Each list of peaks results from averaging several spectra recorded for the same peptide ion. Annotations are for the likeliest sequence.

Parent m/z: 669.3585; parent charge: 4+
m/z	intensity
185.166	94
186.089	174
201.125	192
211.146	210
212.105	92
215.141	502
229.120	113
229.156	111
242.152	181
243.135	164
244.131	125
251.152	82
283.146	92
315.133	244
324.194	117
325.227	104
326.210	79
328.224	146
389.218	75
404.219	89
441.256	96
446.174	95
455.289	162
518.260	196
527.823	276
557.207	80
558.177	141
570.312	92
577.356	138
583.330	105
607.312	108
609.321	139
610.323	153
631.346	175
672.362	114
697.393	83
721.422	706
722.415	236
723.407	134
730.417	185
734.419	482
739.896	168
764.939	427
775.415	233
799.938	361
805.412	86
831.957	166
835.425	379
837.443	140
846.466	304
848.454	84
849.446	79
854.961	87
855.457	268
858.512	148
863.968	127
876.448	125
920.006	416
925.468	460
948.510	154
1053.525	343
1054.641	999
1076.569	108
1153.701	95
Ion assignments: a2 = 201.125, b2 = 229.120, internal GQE = 315.133, internal PVK = 325.227, y3 = 389.218, internal MGQE = 446.174, y4 = 518.260, y9++ = 527.823, y10++ = 577.356, y5 = 631.346, b6 = 672.362, y12-NH3++ = 697.393, y6 = 730.417, y13++ = 734.419, y14++ = 799.938, b7 = 835.425, y15-H2O++ = 854.961, y15-NH3++ = 855.457, y7 = 858.512, y15++ = 863.968, b8 = 948.510, y9 = 1054.641, b9 = 1076.569, y10 = 1153.701
Matches:
- VEKVTDYLQMGQEVPVKVLEVDR (99%)
Mods: none | Elemental formula: C118H196N30O38S | Intensity explained: 41% | Bond coverage: 13 of 22 | From protein: Polyribonucleotide nucleotidyltransferase (pnp, P05055) | Residues: 659-681 | Protein's organism: Escherichia coli | Order taken from the database: V1-E2, K3-D6, G11-E13, P15-V16, V21-R23

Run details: Sample source (organism): Escherichia coli. Fragmentation type: HCD.